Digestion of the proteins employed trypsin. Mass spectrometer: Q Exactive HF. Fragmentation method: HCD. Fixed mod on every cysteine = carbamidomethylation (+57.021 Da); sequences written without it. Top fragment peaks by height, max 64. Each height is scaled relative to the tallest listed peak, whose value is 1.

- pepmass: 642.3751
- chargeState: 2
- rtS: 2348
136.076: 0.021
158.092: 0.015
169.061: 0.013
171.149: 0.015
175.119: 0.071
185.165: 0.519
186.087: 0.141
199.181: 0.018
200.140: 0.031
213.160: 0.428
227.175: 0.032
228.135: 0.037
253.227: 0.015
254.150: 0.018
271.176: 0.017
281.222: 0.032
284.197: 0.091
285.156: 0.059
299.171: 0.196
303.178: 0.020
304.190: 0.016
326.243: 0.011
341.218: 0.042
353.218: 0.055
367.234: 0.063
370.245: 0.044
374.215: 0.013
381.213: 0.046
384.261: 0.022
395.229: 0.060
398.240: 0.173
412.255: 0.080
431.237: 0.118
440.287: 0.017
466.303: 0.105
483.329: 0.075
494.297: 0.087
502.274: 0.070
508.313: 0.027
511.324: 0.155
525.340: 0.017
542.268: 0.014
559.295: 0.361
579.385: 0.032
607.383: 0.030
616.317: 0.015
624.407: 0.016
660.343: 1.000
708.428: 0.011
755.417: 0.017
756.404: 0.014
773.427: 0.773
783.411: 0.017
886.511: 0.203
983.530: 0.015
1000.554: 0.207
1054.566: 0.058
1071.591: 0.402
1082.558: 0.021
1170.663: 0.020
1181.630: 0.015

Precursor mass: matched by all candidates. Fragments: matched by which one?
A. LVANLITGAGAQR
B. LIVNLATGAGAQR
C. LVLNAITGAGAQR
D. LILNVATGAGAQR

Candidate A, LVANLITGAGAQR.

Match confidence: 0.99
Ion assignments: y7 = 660.343 | y8 = 773.427 | a2 = 185.165 | b2 = 213.160 | y11 = 1071.591 | y6 = 559.295 | y10 = 1000.554 | y9 = 886.511 | int(ANL) = 299.171 | b4 = 398.240 | b5 = 511.324 | int(AN) = 186.087 | y4 = 431.237 | b3 = 284.197 | b5-17 = 494.297 | int(ANLI) = 412.255 | a5 = 483.329 | y1 = 175.119 | y5 = 502.274 | int(VAN) = 285.156 | y11-17 = 1054.566 | b4-17 = 381.213 | a4 = 370.245 | int(NLI) = 341.218 | int(NL) = 228.135 | int(LI) = 227.175 | int(NL-28) = 200.140 | b6-17 = 607.383 | y2 = 303.178 | y12 = 1170.663 | int(LI-28) = 199.181 | y8-18 = 755.417 | b6 = 624.407 | y1-17 = 158.092 | y10-17 = 983.530 | y8-17 = 756.404 | y6-17 = 542.268 | y3 = 374.215 | b7-17 = 708.428